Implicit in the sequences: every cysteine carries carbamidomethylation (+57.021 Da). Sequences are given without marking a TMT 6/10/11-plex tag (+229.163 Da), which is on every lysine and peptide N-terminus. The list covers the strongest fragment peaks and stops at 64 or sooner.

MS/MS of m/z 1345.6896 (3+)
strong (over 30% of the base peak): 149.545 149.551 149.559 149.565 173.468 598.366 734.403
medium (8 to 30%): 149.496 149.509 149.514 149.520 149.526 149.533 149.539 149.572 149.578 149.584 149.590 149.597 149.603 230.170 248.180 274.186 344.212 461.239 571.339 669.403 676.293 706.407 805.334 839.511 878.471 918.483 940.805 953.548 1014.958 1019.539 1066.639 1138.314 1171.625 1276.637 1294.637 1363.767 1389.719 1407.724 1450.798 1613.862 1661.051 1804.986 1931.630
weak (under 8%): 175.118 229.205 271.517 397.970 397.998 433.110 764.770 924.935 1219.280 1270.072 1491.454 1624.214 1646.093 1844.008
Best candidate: NLNYPSTSSTIPSQTFDEPLYSPAELNGLAPVNLR
Confidence in the match: fairly confident
Close rivals: none
Calculated monoisotopic mass: 4034.0476 Da
Share of listed intensity explained: 35%
Bonds covered: 16 of 34
Species: Chaetomium thermophilum
Precursor neutral mass: 4034.047 Da
Order taken from the database: L2-N3, P5-S6, S8-T10, P12-L20, P23-E25, G28-L29, P31-L34
Peak identities:
175.12	y1
230.17	cleaved tag
344.21	b1
461.24	internal-PLYS
571.34	b3
598.37	y5
669.40	y6
676.29	internal-PSQTFD
706.41	a4
734.40	b4
839.51	y8
918.48	b6
953.55	y9
1019.54	b7
1066.64	y10
1276.64	b10-H2O
1294.64	b10
1363.77	y13
1389.72	b11-H2O
1407.72	b11
1450.80	y14
1613.86	y15

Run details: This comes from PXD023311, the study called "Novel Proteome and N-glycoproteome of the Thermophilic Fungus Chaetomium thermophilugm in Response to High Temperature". Taxon: Thermochaetoides thermophila. Sample conditions: strain: CGMCC 3.17990; material: mycelium; medium: CCM medium; time: 3 days growth; temperature: 30, 50 and 55 °C mixed in one TMT set; fraction: 7. The protein sample was treated with trypsin for digestion. Spectra were acquired by HCD fragmentation; the instrument was Q Exactive Plus.